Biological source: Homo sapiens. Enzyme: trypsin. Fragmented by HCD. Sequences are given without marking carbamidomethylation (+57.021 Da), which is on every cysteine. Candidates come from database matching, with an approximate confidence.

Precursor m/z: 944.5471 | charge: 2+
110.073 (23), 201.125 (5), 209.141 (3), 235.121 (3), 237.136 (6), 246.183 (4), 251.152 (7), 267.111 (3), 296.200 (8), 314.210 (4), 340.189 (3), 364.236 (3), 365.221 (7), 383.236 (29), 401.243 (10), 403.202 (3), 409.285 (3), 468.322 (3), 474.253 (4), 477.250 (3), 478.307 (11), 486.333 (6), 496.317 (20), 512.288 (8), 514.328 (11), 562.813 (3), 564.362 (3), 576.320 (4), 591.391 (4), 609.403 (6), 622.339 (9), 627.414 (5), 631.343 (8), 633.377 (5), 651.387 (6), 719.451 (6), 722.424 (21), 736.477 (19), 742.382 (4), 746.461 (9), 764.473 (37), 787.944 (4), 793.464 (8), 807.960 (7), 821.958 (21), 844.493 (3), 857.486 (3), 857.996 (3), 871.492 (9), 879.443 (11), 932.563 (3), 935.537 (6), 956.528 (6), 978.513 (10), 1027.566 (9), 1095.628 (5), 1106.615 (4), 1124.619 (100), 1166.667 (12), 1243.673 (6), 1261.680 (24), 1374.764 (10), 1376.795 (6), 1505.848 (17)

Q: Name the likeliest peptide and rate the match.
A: LSLSILHPAYAPIEHVK
Assignment confidence: 99%
Other possibilities: none found

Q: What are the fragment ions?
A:
246.183 y2
512.288 y4
722.424 y6
793.464 y7
956.528 y8
1027.566 y9
1124.619 y10
562.813 y10^2
1261.680 y11
631.343 y11^2
1374.764 y12
787.944 y14^2
844.493 y15^2
201.125 b2
314.210 b3
401.243 b4
514.328 b5
627.414 b6
764.473 b7
932.563 b9
1095.628 b10
1166.667 b11
1376.795 b13
1505.848 b14
821.958 b15^2
871.492 b16^2
1106.615 y10-H2O
1243.673 y11-H2O
622.339 y11-H2O^2
296.200 b3-H2O
496.317 b5-H2O
609.403 b6-H2O
746.461 b7-H2O
486.333 a5
736.477 a7
935.537 parent-H2O^2
209.141 int. HV-CO
235.121 int. HP
237.136 int. HV
251.152 int. LH
267.111 int. EH
340.189 int. PIE
364.236 int. ILH
403.202 int. PAYA
477.250 int. PIEH
576.320 int. PIEHV
110.073 immonium H